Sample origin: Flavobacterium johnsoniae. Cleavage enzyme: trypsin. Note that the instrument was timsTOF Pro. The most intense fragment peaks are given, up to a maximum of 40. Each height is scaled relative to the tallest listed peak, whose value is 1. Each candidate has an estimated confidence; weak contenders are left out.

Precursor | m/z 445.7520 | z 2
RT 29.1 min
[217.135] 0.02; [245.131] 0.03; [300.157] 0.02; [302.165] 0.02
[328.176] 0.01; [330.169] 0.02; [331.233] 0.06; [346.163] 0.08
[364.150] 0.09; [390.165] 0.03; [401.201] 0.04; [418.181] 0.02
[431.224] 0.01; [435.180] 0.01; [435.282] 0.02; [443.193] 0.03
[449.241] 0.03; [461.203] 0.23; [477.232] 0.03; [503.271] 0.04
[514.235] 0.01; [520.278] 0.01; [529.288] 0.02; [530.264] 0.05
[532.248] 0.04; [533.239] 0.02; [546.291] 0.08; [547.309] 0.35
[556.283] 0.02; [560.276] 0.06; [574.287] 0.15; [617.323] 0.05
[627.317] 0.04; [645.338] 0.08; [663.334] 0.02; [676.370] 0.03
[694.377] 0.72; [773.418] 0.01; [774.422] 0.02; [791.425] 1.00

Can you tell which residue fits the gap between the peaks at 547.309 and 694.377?
Gap of 147.068 observed, consistent with residue mass 147.068 for phenylalanine (F).

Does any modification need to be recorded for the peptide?
No, none.

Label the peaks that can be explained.
331.23 y3
547.31 y5
694.38 y6
791.43 y7
560.28 b5
529.29 y5-H2O
676.37 y6-H2O
773.42 y7-H2O
300.16 int DIA
364.15 int FTD
401.20 int TDIA
461.20 int PFTD
477.23 int FTDI
574.29 int PFTDI

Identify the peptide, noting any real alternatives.
* VPFTDIAK (confident)

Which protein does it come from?
Transcriptional regulator (BKM63_18305, A0A1B2U4Y1), residues 23 to 30.